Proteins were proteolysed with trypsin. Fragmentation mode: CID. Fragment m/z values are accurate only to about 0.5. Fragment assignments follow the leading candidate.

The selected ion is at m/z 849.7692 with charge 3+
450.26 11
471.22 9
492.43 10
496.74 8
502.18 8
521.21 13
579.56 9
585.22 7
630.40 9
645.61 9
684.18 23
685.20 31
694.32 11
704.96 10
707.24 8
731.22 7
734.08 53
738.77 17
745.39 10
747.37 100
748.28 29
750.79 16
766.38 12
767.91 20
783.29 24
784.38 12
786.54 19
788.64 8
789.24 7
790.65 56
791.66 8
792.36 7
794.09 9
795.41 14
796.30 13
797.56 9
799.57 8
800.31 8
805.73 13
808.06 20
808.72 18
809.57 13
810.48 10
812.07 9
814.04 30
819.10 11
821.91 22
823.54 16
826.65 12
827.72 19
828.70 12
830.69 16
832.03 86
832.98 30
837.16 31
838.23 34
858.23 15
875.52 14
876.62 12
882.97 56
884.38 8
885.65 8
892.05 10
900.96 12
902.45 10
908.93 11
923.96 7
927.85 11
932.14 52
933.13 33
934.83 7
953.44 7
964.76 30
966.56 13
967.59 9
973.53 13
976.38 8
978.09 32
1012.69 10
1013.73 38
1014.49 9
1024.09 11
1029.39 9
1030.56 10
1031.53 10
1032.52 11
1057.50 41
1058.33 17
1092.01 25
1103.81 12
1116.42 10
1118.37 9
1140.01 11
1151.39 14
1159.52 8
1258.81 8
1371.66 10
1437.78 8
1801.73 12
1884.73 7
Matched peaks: 450.26 y3 | 471.22 b4-H2O | 645.61 y11++ | 747.37 y6 | 748.28 y6 isotope | 786.54 b14++ | 788.64 b7 | 837.16 b15++ | 875.52 y7 | 892.05 b16-H2O++ | 900.96 b16++ | 973.53 y17++ | 976.38 y8 | 1103.81 y19++ | 1159.52 b10 or y10-NH3 | 1258.81 b11 | 1371.66 b12
Putative peptide: EVLFLGELEEVLEATQPAEFQR (prob. 0.90)
Modifications: none; Molecular formula: C115H179N27O38; Monoisotopic mass: 2546.2904 Da; Precursor error: -1.8 ppm; Bonds covered: 9 of 21; Precursor neutral mass: 2546.286 Da